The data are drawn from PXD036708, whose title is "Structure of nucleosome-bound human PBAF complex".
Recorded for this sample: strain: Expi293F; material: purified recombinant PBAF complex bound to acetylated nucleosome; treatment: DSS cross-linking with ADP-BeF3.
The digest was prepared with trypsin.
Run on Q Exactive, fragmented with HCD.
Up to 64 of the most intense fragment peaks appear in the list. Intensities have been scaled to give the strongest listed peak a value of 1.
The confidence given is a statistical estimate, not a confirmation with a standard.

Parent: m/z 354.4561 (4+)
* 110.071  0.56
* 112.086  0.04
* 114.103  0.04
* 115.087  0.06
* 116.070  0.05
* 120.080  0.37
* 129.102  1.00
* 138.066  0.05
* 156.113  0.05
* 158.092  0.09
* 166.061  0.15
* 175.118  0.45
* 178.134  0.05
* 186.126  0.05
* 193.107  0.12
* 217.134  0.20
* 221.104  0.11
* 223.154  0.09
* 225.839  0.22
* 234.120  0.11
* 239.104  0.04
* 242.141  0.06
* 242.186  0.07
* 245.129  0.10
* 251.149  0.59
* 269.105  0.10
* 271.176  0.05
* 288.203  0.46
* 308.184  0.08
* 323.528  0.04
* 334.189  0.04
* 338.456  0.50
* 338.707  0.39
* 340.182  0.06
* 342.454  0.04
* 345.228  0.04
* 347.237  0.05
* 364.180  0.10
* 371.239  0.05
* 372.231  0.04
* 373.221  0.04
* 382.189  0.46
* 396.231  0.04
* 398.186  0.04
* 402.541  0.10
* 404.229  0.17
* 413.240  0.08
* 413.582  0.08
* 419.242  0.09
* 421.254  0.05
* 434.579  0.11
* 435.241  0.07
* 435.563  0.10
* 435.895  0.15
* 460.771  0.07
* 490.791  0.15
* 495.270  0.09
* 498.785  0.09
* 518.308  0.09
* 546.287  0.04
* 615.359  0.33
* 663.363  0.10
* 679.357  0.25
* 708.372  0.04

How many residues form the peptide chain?
Its length is 11 residues.

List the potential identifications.
LHMILKPFM(+15.99)LR, 99%

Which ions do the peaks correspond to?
{"immonium H": 110.071, "immonium R-NH3": 112.086, "immonium F": 120.080, "y(1)-NH3": 158.092, "y(1)": 175.118, "a(2)": 223.154, "internal LK": 242.186, "internal MI": 245.129, "b(2)": 251.149, "internal HM": 269.105, "y(2)-NH3": 271.176, "y(2)": 288.203, "y(5)-CH4SO^2": 308.184, "precursor-CH4SO^4": 338.456, "precursor-CH4SO^4 13C": 338.707, "y(5)^2": 340.182, "b(3)-H2O": 364.180, "y(3)-CH4SO": 371.239, "y(6)-CH4SO^2": 372.231, "internal KPF": 373.221, "b(3)": 382.189, "y(6)^2": 404.229, "y(10)^3": 434.579, "y(3)": 435.241, "y(7)^2": 460.771, "b(8)^2": 490.791, "b(4)": 495.270, "y(4)-CH4SO": 518.308, "y(5)-CH4SO": 615.359, "y(5)": 679.357}

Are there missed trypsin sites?
No site was missed.

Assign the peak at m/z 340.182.
The ion y(5)^2 gives the peak at m/z 340.182; it corresponds to the last 5 residues (PFMLR), charge 2+.